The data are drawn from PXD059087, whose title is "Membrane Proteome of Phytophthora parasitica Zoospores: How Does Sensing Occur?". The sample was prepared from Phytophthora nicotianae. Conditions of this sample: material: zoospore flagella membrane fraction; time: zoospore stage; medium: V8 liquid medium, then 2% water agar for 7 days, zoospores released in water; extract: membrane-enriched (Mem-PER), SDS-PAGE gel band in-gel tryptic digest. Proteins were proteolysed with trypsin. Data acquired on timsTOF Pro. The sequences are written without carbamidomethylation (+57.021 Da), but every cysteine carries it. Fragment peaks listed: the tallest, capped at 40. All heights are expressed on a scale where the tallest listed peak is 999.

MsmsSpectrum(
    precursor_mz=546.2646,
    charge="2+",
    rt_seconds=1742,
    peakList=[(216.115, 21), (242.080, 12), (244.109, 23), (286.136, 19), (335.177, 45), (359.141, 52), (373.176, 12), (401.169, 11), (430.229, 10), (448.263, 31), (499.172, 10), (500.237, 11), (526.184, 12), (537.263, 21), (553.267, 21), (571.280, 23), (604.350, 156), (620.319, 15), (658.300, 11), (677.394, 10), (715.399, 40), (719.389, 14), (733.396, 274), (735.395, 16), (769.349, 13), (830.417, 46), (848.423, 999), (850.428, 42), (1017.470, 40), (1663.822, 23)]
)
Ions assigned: y3 335.177 | y4 448.263 | y6 604.350 | y7 733.396 | y8 848.423 | b2 244.109 | b3 359.141 | y8-18 830.417 | y9-17 1017.470 | a2 216.115 | precursor-18^2 537.263 | DEGV internal 401.169
Peptide matches:
* GWDEGVLGMK, confident
Precursor mass error: +2.7 ppm
Explained intensity: 85%
Bond coverage: 5 of 9
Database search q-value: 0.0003
Measured neutral mass: 1090.515 Da